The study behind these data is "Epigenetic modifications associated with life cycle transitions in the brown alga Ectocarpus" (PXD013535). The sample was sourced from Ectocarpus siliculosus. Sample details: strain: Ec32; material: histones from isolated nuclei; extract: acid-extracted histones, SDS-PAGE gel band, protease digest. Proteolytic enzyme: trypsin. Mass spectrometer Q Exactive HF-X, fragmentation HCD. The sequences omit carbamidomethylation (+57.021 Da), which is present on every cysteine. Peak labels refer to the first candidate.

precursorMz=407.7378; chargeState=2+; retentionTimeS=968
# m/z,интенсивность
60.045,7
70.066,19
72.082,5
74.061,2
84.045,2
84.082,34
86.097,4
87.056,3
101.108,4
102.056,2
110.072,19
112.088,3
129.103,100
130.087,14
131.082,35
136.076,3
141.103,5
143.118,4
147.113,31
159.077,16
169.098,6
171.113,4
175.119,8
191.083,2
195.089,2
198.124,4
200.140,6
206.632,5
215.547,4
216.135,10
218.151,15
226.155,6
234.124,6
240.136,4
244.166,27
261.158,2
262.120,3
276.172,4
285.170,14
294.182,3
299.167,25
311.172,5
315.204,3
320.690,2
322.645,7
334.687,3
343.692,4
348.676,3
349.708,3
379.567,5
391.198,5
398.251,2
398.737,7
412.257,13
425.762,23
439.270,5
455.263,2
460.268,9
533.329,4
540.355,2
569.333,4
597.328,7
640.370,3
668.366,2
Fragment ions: 147.11: y(1); 218.15: y(2); 460.27: b(4); 597.33: b(5); 299.17: b(5)^2; 668.37: b(6); 334.69: b(6)^2; 129.10: y(1)-H2O; 130.09: y(1)-NH3; 200.14: y(2)-H2O; 569.33: a(5); 640.37: a(6); 398.74: precursor-H2O^2; 72.08: V immonium; 84.08: K-NH3 immonium; 101.11: K immonium; 110.07: H immonium; 112.09: R-NH3 immonium
Peptide: RFVGHAK
ID confidence: 0.85
Other candidates: none
Modified residues: none
Formula: C37H59N13O8
Precursor error: +0.1 ppm
Share of listed intensity explained: 49%
Bond coverage: 3 of 6
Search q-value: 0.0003
Precursor neutral mass: 813.461 Da
Order not fixed by the main ion series: R1-G4